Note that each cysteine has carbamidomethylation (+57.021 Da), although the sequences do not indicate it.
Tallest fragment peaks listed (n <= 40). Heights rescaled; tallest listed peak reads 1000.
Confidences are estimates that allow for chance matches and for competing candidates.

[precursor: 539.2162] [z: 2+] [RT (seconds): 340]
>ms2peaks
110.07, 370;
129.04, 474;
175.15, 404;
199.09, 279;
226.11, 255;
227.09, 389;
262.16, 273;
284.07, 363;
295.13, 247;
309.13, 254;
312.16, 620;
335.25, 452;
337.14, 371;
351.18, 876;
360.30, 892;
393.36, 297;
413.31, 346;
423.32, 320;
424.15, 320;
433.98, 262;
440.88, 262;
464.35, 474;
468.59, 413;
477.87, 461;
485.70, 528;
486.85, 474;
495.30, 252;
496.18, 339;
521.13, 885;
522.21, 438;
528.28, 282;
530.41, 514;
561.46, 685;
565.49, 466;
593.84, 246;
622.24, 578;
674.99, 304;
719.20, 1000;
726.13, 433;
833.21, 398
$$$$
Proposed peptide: EDGGPGTECR (confidence 99%)
Modifications: only the fixed ones
Elemental formula: C40H64N14O19S
Monoisotopic mass: 1076.4193 Da
Share of listed intensity explained: 35%
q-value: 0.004
Organism: Homo sapiens
Observed mass: 1076.418 Da
Residues whose order the peaks leave open: E1-D2
Annotation:
y6: 719.20
y6 2+: 360.30
y5: 622.24
p-H2O 2+: 530.41
y3: 464.35
y4: 565.49
y2: 335.25
y1: 175.15
y8: 833.21
b2-H2O: 227.09
b3-H2O: 284.07
b6-H2O: 495.30

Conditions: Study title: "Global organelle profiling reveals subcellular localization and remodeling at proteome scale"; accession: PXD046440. The study covers Homo sapiens and Human coronavirus OC43. Protease used: trypsin. Spectra were recorded on Orbitrap Fusion Lumos using HCD fragmentation. The fragment scans are low resolution (about ±0.5 m/z).